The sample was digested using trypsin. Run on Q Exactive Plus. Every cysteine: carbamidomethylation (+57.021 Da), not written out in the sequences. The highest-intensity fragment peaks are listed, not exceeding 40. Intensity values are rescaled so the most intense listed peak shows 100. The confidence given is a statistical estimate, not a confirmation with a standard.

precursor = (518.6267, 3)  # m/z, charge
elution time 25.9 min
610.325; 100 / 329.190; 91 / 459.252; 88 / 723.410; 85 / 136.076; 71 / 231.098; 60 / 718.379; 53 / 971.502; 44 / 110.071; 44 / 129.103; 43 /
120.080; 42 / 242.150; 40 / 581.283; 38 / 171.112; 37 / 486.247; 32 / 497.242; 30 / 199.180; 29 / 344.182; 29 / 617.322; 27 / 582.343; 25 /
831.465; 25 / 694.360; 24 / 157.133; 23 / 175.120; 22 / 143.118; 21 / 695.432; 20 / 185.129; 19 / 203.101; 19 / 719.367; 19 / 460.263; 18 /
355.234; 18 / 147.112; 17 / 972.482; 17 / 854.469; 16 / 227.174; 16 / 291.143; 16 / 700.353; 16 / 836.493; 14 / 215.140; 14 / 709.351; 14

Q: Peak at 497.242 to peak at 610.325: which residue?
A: The distance between the peaks is 113.083, which fits the residue mass of leucine or isoleucine (L/I), 113.084.

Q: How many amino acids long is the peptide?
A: It contains 15 residues.

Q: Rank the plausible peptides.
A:
- ERPNLLITGTPGTGK (99%)

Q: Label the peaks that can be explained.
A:
  610.33 b5
  459.25 y5
  723.41 b6
  129.10 y1-H2O
  497.24 b4
  617.32 y7
  460.26 b8-H2O++
  147.11 y1
  700.35 y8-H2O
  836.49 b7

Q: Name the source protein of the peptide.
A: Adenylate kinase isoenzyme 6 homolog (AAK6, Q9FJI1), residues 12 to 26.

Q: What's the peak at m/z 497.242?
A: The signal at m/z 497.242 corresponds to b4, namely the first 4 residues (ERPN), charge 1+.

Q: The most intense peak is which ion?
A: The signal at m/z 610.325 corresponds to b5, namely the first 5 residues (ERPNL), charge 1+.

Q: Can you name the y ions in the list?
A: y1, y5 and y7.